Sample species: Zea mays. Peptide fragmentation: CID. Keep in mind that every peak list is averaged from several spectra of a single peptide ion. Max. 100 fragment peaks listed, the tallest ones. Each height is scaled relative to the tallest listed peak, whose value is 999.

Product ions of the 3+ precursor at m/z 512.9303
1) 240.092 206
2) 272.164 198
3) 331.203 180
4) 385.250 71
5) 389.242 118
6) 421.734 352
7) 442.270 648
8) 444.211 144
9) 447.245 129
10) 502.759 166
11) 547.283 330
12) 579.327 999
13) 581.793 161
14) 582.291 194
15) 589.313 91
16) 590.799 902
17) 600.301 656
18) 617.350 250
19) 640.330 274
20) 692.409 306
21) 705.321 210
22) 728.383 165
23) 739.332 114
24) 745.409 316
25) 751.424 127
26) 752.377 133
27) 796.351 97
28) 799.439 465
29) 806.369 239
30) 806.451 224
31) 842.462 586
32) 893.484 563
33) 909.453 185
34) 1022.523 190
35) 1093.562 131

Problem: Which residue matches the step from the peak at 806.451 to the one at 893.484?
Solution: The gap comes to 87.033. The residue that fits is serine (S), residue mass 87.032.

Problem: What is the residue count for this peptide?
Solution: Peptide length = 14 residues.

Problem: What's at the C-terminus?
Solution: R (arginine).

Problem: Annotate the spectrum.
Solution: 272.16 [y2]; 385.25 [y3]; 442.27 [y4]; 579.33 [y5]; 692.41 [y6]; 806.45 [y7]; 893.48 [y8]; 447.25 [y8^2+]; 1022.52 [y9]; 1093.56 [y10]; 547.28 [y10^2+]; 590.80 [y11^2+]; 640.33 [y12^2+]; 502.76 [y9-H2O^2+]; 581.79 [y11-H2O^2+]; 582.29 [y11-NH3^2+]; 240.09 [b2-H2O]

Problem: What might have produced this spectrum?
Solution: EQVSAESNLHGIPR 99%

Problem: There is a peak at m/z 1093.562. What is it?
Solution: That's y10 at m/z 1093.562, in other words the last 10 residues (AESNLHGIPR), charge 1+.

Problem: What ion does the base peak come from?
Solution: Ion: y5. m/z: 579.327. Corresponds to the last 5 residues (HGIPR), charge 1+.